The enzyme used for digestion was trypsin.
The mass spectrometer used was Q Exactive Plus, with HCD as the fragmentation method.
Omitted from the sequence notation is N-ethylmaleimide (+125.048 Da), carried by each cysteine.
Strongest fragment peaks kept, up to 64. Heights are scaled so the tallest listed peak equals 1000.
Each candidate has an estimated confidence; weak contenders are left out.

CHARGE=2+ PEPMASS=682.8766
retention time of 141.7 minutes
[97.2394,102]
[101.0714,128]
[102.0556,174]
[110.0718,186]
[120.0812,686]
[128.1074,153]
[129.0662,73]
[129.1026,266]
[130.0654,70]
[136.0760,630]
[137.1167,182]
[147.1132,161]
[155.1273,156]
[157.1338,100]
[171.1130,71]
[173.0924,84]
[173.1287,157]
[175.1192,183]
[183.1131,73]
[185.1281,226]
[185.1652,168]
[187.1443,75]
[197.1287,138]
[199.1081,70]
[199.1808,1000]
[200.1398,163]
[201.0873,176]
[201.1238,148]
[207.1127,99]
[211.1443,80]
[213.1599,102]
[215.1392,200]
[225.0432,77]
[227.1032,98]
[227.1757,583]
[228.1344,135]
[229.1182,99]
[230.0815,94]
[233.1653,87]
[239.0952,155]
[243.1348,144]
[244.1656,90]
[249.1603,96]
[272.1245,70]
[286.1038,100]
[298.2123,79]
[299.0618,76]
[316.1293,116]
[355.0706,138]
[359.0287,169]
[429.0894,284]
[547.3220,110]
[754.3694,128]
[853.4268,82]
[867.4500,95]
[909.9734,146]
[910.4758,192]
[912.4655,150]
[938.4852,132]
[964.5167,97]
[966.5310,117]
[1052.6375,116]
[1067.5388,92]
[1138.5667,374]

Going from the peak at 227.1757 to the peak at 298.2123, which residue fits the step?
The gap comes to 71.0366. The residue that fits is alanine (A), residue mass 71.0371.

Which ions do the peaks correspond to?
155.1273 is y1, 754.3694 is y6, 867.4500 is y7, 938.4852 is y8, 1067.5388 is y9, 1138.5667 is y10, 227.1757 is b2, 298.2123 is b3, 137.1167 is y1-H2O, 199.1808 is a2, 272.1245 is internal-AEA, 102.0556 is E immonium, 120.0812 is F immonium, 136.0760 is Y immonium

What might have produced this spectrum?
IIAEALASFMYK[+8.0142]
Confidence: secure
Alternative assignments: none in contention

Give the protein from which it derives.
Nicalin (CG4972, Q8MZ34), residues 417 to 428 (shared; other genes: 1).

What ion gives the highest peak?
The peak at m/z 199.1808 is a2: the first 2 residues (II), charge 1+, minus CO.

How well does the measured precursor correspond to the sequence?
Expected m/z 682.8723; deviation +6.3 ppm.